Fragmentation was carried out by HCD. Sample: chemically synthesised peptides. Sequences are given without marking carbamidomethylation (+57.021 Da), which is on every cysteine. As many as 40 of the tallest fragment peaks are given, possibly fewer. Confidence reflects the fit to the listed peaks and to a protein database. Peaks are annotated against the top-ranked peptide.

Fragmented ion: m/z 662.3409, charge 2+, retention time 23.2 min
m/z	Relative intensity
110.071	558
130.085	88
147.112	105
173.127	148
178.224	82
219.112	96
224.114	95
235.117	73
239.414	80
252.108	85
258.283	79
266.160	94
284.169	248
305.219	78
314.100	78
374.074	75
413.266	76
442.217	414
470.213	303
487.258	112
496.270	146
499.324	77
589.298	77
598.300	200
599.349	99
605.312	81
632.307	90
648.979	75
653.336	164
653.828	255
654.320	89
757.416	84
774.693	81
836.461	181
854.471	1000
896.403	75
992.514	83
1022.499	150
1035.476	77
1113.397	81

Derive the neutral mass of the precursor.
1322.667 Da, from (m/z − 1.00728) × 2.

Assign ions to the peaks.
147.112 y1+ +K, 284.169 y2+ +H, 599.349 y5+ +LTT, 757.416 y7+ +SA, 854.471 y8+ +P, 496.270 y9++ +H, 219.112 b2+ +AF, 470.213 b4+ +NH, 589.298 b11++, 130.085 y1-NH3+, 266.160 y2-H2O+, 836.461 y8-H2O+, 487.258 y9-H2O++, 1022.499 b10-H2O+, 442.217 a4+, 653.336 precursor-H2O++, 653.828 precursor-NH3++, 224.114 internal NH-CO, 235.117 internal HP, 252.108 internal NH, 110.071 H immonium

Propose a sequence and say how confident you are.
AFNHPSALTTHK
Confidence: 99%

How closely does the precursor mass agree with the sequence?
From the calculated m/z, 662.3438, an error of -4.4 ppm follows.

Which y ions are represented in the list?
y1, y2, y5, y7, y8 and y9.

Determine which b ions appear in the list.
b2, b4 and b11.

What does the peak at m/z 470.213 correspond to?
Ion: b4+. m/z: 470.213. Corresponds to the first 4 residues (AFNH), charge 1+.